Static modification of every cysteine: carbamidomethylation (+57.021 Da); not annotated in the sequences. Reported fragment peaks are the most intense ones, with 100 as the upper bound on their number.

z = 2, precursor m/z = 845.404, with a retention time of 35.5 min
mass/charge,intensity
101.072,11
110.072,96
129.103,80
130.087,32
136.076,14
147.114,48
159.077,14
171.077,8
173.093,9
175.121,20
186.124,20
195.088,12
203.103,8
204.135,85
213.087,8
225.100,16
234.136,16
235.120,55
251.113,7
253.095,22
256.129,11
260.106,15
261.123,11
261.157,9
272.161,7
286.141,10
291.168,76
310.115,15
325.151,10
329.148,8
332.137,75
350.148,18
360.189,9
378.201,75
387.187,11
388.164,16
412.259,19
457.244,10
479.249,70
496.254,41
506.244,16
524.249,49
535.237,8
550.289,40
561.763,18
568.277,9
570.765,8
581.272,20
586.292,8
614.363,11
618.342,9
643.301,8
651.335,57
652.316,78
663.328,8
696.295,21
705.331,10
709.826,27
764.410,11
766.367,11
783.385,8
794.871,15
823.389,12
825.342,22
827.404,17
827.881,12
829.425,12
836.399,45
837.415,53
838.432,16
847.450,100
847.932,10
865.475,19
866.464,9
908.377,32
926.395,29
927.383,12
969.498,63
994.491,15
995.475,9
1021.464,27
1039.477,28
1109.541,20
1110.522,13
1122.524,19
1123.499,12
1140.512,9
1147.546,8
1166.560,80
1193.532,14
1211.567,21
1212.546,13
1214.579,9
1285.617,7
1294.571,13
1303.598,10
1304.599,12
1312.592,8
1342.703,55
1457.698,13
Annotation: immonium H 110.072 | y1-18 129.103 | y1-17 130.087 | y1 147.114 | b2 159.077 | TA internal 173.093 | y2-18 186.124 | HG internal 195.088 | y2 204.135 | DH-28 internal 225.100 | DH internal 253.095 | b3 272.161 | GLD internal 286.141 | y3 291.168 | DHG internal 310.115 | y4-18 360.189 | y4 378.201 | b4 387.187 | y5 479.249 | a5 496.254 | b5-18 506.244 | b5 524.249 | y6 550.289 | b11-18^2 561.763 | b11^2 570.765 | b6 581.272 | y13-18^2 643.301 | y7 651.335 | y13^2 652.316 | b7 696.295 | y14^2 709.826 | y8 764.410 | y15^2 766.367 | y16^2 794.871 | b8 825.342 | prec-18^2 836.399 | y9-18 847.450 | y9 865.475 | b9-18 908.377 | b9 926.395 | b10-18 1021.464 | b10 1039.477 | y11 1109.541 | b11-18 1122.524 | b11 1140.512 | y12 1166.560 | b12-18 1193.532 | b12 1211.567 | y13-18 1285.617 | y13 1303.598 | y13 iso1 1304.599 | b13 1312.592
Proposed sequence: TGLDHGDETITATSSGK [0.99]
PTMs: none
Molecular formula: C68H112N20O30
Calculated mass: 1688.7853 Da
Share of listed intensity explained: 67%
Cleavages seen: 16 of 16
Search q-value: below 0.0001
Residues the ladder does not order: none

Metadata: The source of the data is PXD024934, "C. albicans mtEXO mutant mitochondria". The sample was sourced from Candida albicans. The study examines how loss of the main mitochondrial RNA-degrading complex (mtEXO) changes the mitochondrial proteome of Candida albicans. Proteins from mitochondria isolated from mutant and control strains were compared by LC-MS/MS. The sample: material: isolated mitochondria; extract: FASP trypsin digest. enzyme=trypsin. Peptides were fragmented with HCD and the spectra were recorded on LTQ Orbitrap Elite.